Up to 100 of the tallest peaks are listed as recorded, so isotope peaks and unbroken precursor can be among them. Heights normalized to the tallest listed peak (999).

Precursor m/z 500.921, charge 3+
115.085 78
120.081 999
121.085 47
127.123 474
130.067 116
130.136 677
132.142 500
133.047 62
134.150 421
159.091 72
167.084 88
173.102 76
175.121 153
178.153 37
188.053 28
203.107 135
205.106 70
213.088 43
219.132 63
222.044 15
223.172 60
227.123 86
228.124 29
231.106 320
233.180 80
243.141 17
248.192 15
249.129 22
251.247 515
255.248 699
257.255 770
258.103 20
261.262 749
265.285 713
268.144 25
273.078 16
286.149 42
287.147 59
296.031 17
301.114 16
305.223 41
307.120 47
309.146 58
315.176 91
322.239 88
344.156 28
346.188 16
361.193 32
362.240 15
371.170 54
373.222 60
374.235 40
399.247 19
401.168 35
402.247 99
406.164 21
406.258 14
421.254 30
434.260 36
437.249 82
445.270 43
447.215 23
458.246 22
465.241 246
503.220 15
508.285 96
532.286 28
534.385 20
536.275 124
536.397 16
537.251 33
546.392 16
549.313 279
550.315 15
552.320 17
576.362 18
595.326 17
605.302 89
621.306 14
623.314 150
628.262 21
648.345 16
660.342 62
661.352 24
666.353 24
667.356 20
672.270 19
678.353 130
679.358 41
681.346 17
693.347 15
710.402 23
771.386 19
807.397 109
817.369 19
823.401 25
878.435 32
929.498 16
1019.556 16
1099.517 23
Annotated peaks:
| m/z | ion |
|---|---|
| 120.081 | imm(F) |
| 121.085 | imm(F) isotope |
| 127.123 | tag reporter |
| 130.136 | tag reporter |
| 132.142 | tag reporter |
| 134.150 | tag reporter |
| 175.121 | y1 |
| 286.149 | y2-NH3 |
| 402.247 | y3 |
| 437.249 | a1 |
| 465.241 | b1 |
| 508.285 | a2 |
| 532.286 | y4-NH3 |
| 536.275 | b2 |
| 549.313 | y4 |
| 550.315 | y4 isotope |
| 595.326 | a3 |
| 605.302 | b3-H2O |
| 623.314 | b3 |
| 660.342 | y5-H2O |
| 678.353 | y5 |
| 679.358 | y5 isotope |
| 807.397 | y6 |
| 823.401 | b5 |
| 878.435 | y7 |
| 1099.517 | b7 |
Suggested sequence: [TMTpro]-C[Carbamidomethyl]ASAEEFVQR (confidence 99%)
Modifications: a TMTpro tag on the N-terminus and carbamidomethylation on C1 | Chemical formula: C57[13C]7H102N16[15N]2O21S | Monoisotopic mass: 1499.7363 Da | Backbone bonds with an ion: 8 of 9 | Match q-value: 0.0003 | Measured neutral mass: 1499.741 Da

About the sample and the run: The sample is from Cricetulus griseus. Recorded for this sample: run type: fraction series; strain: CHO-K1 GS; material: cells; extract: tryptic peptides, high pH reversed-phase fraction; fraction: fraction 1. The protease here was trypsin. Source instrument: timsTOF Pro.